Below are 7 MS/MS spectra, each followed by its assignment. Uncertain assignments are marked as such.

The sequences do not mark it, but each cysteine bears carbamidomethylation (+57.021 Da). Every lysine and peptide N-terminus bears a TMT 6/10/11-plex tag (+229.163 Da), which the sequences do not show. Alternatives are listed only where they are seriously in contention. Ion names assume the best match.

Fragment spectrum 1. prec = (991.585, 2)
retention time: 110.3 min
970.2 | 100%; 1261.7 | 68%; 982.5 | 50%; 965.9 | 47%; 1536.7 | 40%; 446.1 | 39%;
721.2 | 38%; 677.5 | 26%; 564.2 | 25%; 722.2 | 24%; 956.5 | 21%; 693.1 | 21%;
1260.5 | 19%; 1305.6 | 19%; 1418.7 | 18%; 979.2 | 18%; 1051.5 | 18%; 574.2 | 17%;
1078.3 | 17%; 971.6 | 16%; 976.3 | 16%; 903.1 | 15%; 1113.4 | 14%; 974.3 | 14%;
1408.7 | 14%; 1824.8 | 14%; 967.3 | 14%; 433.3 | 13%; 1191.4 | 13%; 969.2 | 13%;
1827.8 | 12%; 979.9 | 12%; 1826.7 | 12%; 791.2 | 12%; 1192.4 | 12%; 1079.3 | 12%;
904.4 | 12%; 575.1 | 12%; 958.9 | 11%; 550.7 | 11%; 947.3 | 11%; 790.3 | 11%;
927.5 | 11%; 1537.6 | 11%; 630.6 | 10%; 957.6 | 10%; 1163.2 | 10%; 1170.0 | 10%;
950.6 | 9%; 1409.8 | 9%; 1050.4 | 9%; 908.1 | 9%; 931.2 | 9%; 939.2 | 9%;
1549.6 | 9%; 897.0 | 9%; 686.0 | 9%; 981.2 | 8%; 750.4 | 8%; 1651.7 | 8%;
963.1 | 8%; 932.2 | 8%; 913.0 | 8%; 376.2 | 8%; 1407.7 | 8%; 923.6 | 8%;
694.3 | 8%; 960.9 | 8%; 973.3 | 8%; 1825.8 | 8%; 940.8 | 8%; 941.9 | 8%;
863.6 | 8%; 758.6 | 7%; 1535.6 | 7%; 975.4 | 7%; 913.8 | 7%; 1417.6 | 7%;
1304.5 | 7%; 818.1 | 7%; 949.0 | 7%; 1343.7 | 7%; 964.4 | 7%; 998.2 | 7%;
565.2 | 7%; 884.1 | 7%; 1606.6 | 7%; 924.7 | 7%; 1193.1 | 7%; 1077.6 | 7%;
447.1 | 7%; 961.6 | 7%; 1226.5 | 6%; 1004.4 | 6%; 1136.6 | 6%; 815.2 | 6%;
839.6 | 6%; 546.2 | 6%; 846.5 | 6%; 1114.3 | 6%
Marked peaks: [(376.2, "y1"), (433.3, "y2"), (446.1, "b2"), (447.1, "b2 M+1"), (564.2, "y3"), (565.2, "y3 M+1"), (574.2, "b3"), (677.5, "y4"), (693.1, "a4"), (721.2, "b4"), (790.3, "y5"), (818.1, "b5"), (931.2, "b6"), (1050.4, "y7"), (1078.3, "b7"), (1079.3, "b7 M+1"), (1191.4, "b8"), (1192.4, "b8 M+1"), (1260.5, "y9"), (1304.5, "b9"), (1407.7, "y10"), (1417.6, "b10")]
First choice: TDQFPLFLIIMGK as its M+1 isotope, probability 99%
Molecular formula: C89[13C]8H155N17[15N]2O22S
Share of listed intensity explained: 24%
Protein: FAS-associated factor 1 (Faf1, P54731)
Residues: 444-456

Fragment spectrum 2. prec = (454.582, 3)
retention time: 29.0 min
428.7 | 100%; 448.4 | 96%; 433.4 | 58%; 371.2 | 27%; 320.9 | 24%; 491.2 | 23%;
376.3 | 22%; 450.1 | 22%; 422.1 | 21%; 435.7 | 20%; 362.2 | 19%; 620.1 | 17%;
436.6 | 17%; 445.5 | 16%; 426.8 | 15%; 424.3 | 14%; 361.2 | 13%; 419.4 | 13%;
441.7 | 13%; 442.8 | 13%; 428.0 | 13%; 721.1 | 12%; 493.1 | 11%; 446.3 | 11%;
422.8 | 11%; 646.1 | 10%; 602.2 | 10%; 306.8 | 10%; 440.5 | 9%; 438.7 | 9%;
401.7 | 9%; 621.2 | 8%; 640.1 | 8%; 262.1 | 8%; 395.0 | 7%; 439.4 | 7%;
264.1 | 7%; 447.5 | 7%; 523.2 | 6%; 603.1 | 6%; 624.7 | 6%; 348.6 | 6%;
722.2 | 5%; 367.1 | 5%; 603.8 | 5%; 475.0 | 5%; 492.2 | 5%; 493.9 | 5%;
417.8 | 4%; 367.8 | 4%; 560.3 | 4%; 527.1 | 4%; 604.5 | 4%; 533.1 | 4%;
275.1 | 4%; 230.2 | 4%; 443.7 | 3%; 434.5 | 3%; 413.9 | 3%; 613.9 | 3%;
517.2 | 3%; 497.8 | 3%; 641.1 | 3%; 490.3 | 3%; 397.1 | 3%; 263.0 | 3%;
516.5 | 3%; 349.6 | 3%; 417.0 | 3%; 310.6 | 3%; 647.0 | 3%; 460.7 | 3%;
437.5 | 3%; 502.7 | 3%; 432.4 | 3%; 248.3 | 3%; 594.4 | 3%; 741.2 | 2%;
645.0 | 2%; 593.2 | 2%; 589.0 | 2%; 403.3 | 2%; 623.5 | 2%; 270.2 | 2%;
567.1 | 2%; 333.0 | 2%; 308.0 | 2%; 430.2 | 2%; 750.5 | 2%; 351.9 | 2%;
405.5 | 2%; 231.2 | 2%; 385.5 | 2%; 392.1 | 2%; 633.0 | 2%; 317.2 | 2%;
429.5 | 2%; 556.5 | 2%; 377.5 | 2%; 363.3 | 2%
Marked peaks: [(361.2, "y4 2+"), (362.2, "b4-H2O 2+"), (367.1, "b1"), (371.2, "b4 2+"), (376.3, "y1"), (426.8, "b5-H2O 2+"), (435.7, "b5 2+"), (448.4, "prec-H2O 3+"), (491.2, "y2"), (492.2, "y2 M+1"), (493.1, "b6 2+"), (527.1, "b2"), (602.2, "y3-H2O"), (620.1, "y3"), (621.2, "y3 M+1"), (640.1, "b3"), (641.1, "b3 M+1"), (721.1, "y4"), (722.2, "y4 M+1"), (741.2, "b4")]
First choice: HCLTEDK as its M+1 isotope, probability 95%
Molecular formula: C52[13C]8H99N13[15N]2O18S
Share of listed intensity explained: 35%
Protein: Malignant fibrous histiocytoma-amplified sequence 1 homolog (Mfhas1, Q3V1N1)
Residues: 423-429

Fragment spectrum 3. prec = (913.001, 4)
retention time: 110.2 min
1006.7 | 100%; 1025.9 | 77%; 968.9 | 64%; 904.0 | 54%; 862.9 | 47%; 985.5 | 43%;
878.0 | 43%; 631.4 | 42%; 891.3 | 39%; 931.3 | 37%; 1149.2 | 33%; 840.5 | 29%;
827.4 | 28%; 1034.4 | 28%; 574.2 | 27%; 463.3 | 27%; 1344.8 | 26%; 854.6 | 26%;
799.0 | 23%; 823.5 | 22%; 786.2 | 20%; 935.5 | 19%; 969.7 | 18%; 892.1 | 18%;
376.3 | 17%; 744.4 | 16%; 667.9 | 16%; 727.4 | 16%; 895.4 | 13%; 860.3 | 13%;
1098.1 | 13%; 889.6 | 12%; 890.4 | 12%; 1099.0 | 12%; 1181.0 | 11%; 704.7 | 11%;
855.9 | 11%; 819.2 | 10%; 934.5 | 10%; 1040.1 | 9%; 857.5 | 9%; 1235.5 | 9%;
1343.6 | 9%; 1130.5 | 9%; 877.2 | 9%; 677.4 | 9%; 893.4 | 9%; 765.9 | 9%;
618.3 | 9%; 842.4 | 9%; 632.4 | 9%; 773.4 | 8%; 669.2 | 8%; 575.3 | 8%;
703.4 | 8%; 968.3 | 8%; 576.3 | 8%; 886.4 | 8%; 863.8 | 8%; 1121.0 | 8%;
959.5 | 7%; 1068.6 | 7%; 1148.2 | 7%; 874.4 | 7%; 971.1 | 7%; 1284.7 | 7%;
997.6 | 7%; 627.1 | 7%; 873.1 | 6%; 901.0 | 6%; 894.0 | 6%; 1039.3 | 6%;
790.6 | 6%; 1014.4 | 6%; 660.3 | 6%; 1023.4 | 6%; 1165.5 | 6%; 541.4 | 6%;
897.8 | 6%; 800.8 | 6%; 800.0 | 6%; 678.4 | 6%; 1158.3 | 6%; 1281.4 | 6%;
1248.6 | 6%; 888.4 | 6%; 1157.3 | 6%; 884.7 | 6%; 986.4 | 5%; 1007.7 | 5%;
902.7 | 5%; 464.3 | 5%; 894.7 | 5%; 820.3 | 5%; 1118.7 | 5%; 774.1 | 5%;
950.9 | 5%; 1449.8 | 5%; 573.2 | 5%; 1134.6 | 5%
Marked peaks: [(376.3, "y1"), (574.2, "y3"), (575.3, "y3 M+1"), (631.4, "y4"), (632.4, "y4 M+1"), (660.3, "b4"), (704.7, "y11 2+"), (727.4, "y5-NH3 or b11 2+"), (744.4, "y5"), (773.4, "b5"), (786.2, "y12 2+"), (840.5, "y6-NH3"), (842.4, "b6-H2O"), (854.6, "y13 2+"), (855.9, "b20 3+"), (857.5, "y6"), (860.3, "b6"), (904.0, "y14 2+"), (931.3, "b22 3+"), (968.9, "y15 2+ or b23 3+"), (971.1, "b15 2+"), (1006.7, "b24 3+"), (1023.4, "b7"), (1025.9, "b25 3+"), (1034.4, "y16 2+"), (1098.1, "y17 2+"), (1121.0, "b17 2+"), (1134.6, "b8-H2O"), (1181.0, "y9"), (1235.5, "b9-H2O"), (1248.6, "y20 2+")]
First choice: EDSVLSYETVTQMEVHYARPIIILGPTK as its M+1 isotope, probability 98%
Molecular formula: C159[13C]8H269N37[15N]2O49S
Share of listed intensity explained: 47%
Protein: Disks large homolog 4 (Dlg4, Q62108)
Residues: 517-544

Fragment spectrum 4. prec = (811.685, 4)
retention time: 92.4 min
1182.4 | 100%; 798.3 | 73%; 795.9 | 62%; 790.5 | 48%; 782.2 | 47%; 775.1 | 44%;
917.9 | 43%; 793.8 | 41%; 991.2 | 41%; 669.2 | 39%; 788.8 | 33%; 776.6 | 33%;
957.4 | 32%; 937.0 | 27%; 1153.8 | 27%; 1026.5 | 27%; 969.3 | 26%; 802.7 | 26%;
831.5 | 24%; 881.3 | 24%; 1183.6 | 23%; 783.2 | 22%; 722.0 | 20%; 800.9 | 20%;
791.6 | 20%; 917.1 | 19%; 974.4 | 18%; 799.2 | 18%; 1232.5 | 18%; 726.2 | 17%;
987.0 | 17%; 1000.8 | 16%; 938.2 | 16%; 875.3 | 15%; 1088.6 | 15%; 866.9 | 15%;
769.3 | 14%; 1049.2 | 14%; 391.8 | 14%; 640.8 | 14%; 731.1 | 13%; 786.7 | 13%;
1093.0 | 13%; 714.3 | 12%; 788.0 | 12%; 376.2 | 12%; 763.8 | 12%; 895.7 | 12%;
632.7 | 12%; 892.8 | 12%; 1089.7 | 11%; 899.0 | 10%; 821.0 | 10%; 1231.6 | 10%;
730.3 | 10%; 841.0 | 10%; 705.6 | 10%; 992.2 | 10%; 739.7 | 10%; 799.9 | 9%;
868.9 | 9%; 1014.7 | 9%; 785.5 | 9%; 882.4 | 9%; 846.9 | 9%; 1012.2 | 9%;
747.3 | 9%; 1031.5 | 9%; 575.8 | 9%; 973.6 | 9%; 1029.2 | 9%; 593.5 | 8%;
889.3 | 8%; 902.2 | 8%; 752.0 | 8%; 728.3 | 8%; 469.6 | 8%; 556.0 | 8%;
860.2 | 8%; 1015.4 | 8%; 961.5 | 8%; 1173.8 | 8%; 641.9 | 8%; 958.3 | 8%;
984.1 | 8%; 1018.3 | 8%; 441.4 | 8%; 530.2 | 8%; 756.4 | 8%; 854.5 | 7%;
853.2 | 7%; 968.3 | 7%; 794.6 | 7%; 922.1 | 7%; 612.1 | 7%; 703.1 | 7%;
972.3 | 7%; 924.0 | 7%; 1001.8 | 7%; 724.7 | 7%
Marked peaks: [(376.2, "y6 2+"), (556.0, "b3"), (669.2, "b4"), (775.1, "y13 2+"), (782.2, "b5"), (783.2, "b5 M+1"), (831.5, "y14 2+"), (866.9, "y15 2+"), (881.3, "b6"), (882.4, "b6 M+1"), (917.9, "y16 2+"), (1031.5, "y18 2+ or y9-NH3"), (1182.4, "b9 or y21 2+"), (1231.6, "y22 2+")]
First choice: NPDILVGEN(+0.98)DLTALSYLHEPAVLHNLR, probability 80%; alternatively anything else, probability 20%

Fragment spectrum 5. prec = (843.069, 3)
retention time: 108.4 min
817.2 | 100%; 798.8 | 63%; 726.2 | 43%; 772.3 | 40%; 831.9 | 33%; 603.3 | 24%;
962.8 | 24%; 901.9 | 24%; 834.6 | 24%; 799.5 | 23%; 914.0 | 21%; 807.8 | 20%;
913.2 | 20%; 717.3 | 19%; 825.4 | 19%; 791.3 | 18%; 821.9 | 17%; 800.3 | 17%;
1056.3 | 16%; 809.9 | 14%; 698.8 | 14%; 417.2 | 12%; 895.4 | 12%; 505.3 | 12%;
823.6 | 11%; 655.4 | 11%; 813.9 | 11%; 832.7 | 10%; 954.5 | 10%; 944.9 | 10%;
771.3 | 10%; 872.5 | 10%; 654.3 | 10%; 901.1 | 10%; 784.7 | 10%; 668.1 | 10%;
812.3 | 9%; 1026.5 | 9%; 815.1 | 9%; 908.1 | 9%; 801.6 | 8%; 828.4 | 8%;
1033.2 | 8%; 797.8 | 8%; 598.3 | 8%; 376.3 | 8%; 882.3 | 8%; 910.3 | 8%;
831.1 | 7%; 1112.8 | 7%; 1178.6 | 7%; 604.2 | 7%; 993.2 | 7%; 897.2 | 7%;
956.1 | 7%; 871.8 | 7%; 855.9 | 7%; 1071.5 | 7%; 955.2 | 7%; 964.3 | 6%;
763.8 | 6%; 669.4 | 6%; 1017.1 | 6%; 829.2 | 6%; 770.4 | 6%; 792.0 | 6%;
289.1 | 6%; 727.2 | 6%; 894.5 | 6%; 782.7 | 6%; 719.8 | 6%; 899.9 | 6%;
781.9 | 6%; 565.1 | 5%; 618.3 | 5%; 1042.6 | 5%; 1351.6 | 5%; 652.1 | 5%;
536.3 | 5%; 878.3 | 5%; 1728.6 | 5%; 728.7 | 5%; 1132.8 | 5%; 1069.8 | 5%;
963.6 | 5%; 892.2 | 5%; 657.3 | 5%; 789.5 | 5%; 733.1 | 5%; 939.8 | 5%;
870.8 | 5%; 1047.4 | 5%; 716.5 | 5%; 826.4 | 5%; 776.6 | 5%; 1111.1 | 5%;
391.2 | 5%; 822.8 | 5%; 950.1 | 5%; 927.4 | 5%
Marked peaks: [(289.1, "y2"), (417.2, "y3"), (603.3, "y4"), (604.2, "y4 M+1"), (726.2, "b10 2+"), (798.8, "b11-H2O 2+"), (799.5, "y6"), (807.8, "b11 2+"), (809.9, "y12 2+"), (895.4, "y7-H2O"), (913.2, "b13 2+"), (962.8, "b14 2+"), (1071.5, "b7")]
First choice: AYAPEFYYDTYNPVWQNR as its M+1 isotope, probability 70%; alternatively AYAPEFYYDTYN(+0.98)PVWQNR, probability 5%; alternatively anything else, probability 25%

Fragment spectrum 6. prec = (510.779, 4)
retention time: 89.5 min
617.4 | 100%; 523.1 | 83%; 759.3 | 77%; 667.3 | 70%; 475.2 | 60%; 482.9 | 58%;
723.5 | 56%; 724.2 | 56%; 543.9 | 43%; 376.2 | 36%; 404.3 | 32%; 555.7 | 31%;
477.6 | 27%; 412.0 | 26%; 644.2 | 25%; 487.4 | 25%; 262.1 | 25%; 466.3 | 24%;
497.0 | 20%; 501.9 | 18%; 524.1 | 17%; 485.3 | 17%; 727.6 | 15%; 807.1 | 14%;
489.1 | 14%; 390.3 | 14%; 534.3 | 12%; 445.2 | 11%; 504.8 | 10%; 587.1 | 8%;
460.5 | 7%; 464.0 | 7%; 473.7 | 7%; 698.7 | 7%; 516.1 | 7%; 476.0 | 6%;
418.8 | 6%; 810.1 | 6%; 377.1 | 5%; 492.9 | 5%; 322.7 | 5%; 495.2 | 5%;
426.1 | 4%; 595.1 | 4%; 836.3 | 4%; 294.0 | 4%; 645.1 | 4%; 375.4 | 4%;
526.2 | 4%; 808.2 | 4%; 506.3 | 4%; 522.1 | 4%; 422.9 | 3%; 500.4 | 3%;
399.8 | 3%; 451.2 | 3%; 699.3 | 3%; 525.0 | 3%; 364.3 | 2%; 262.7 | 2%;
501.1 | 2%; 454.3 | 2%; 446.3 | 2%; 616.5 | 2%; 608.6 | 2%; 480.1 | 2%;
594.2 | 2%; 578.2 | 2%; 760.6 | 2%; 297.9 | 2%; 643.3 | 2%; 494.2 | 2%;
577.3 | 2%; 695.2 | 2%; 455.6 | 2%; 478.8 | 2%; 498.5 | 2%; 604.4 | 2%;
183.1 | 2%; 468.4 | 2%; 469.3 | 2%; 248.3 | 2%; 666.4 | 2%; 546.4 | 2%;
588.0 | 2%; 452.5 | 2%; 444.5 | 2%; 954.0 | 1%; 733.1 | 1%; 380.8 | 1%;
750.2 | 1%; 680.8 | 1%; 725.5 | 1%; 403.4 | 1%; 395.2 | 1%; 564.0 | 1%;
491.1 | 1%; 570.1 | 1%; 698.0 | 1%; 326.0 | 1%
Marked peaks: [(262.1, "y2 2+"), (376.2, "y1"), (377.1, "y1 M+1"), (404.3, "b6 2+"), (412.0, "y8 3+"), (466.3, "y9 3+"), (477.6, "b7 2+"), (485.3, "y10 3+"), (487.4, "y6 2+"), (516.1, "b3"), (523.1, "y2"), (524.1, "y2 M+1"), (534.3, "b8 2+"), (543.9, "y7 2+"), (577.3, "y3-NH3"), (587.1, "b4"), (588.0, "b4 M+1"), (594.2, "y3"), (617.4, "y8 2+"), (644.2, "b5"), (645.1, "b5 M+1"), (667.3, "b10 2+"), (723.5, "b11 2+"), (727.6, "y10 2+"), (759.3, "b12 2+"), (807.1, "b6"), (808.2, "b6 M+1")]
First choice: NN(+0.98)GAGYFLEHLAFK, probability 85%; alternatively N(+0.98)NGAGYFLEHLAFK, probability 15%
Molecular formula: C90[13C]8H144N20[15N]2O25
Share of listed intensity explained: 62%
Protein: Cytochrome b-c1 complex subunit 1, mitochondrial (Uqcrc1, Q9CZ13)
Residues: 86-99

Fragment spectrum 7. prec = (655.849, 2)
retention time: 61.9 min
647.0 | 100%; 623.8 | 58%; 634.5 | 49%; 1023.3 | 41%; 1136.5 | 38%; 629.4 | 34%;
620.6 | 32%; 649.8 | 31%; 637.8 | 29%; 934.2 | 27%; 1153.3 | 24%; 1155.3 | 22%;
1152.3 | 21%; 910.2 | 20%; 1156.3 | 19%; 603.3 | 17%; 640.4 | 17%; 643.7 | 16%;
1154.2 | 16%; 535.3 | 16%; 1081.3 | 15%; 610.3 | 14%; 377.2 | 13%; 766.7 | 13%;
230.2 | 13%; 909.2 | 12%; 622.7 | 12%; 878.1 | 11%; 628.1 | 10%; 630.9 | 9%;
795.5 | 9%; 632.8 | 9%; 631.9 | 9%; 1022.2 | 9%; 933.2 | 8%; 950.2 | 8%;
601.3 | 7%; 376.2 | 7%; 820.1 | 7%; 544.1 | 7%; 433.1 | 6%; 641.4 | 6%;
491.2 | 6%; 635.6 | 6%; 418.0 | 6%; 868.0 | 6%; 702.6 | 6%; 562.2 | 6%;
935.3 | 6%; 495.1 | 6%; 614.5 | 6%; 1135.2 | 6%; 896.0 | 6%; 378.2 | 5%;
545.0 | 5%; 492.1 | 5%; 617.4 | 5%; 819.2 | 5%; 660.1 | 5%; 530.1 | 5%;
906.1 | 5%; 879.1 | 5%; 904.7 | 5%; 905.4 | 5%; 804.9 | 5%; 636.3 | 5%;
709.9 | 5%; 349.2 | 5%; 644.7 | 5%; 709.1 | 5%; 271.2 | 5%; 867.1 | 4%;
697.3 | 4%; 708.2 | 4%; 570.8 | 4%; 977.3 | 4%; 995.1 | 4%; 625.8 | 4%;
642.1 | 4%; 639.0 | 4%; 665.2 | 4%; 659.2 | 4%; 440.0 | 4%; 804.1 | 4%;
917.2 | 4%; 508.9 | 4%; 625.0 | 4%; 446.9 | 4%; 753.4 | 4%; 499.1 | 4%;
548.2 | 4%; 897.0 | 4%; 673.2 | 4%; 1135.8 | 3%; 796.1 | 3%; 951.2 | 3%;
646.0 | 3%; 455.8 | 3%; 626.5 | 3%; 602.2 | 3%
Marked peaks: [(271.2, "y2-NH3"), (349.2, "a1"), (377.2, "b1"), (491.2, "b2"), (795.5, "b5"), (909.2, "b7")]
First choice: FNCGSGGIIR as its M+1 isotope, probability 99%
Molecular formula: C53[13C]4H93N16[15N]O16S
Share of listed intensity explained: 5%
Protein: RNA-binding protein 12B-B (Rbm12b2, Q66JV4)
Residues: 750-759

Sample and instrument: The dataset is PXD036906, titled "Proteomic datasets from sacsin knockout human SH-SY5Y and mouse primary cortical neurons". The sample material stems from Mus musculus. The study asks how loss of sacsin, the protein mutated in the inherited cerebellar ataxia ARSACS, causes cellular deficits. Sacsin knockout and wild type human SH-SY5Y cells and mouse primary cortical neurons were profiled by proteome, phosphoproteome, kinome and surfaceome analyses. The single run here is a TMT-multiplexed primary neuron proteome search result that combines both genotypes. Digestion: trypsin. MS/MS fragmentation: CID. Fragment masses are of low resolution, good to about 0.5 m/z.